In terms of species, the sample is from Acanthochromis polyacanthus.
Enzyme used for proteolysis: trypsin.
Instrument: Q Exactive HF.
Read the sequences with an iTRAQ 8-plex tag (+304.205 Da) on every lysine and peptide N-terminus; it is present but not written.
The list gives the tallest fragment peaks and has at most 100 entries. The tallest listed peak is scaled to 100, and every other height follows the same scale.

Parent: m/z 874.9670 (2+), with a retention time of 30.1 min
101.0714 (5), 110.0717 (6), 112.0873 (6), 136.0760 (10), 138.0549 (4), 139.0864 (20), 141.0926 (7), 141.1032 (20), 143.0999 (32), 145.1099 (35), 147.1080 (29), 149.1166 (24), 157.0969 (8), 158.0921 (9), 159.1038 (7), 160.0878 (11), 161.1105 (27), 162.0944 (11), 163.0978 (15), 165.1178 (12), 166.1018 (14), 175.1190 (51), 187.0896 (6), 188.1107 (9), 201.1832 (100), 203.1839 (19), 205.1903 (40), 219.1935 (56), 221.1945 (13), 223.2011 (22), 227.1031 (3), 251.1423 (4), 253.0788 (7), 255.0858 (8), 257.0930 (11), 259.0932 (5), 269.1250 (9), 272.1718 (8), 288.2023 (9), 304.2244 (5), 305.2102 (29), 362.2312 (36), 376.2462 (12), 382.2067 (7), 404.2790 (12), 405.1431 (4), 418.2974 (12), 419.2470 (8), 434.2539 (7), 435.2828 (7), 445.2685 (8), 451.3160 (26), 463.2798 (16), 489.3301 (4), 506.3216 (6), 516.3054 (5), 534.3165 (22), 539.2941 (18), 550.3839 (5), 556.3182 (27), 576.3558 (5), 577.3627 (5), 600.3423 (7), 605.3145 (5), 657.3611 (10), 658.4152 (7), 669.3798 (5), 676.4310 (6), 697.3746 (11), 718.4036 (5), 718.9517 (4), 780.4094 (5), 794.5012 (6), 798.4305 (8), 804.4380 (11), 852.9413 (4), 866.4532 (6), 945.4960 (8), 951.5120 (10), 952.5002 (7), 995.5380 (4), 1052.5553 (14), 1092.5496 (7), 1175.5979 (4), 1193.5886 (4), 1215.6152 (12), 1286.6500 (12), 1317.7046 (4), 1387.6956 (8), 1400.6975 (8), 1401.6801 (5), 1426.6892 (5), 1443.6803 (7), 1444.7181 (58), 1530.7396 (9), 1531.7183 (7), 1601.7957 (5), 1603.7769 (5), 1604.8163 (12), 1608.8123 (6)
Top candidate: GTAYTFFTPGNLR (confidence 99%)
Modifications: only the fixed ones
Molecular formula: C74[13C]7H121N20[15N]O22
Precursor error: -0.3 ppm
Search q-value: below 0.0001
Order not fixed by the main ion series: P9-N11
Assigned peaks:
175.12  y1 +R
288.20  y2 +L
556.32  y5 +PGN
657.36  y6 +T
804.44  y7 +F
951.51  y8 +F
1052.56  y9 +T
1215.62  y10 +Y
1286.65  y11 +A
1387.70  y12 +T
362.23  b1 +G
463.28  b2 +T
534.32  b3 +A
697.37  b4 +Y
798.43  b5 +T
945.50  b6 +F
1092.55  b7 +F
158.09  y1-NH3
539.29  y5-NH3
445.27  b2-H2O
516.31  b3-H2O
780.41  b5-H2O
1175.60  b8-H2O
1444.72  b11-NH3
435.28  a2
506.32  a3
866.45  precursor-NH3++
269.13  PGN internal
382.21  PGNL internal
112.09  R-NH3 immonium
136.08  Y immonium
305.21  whole tag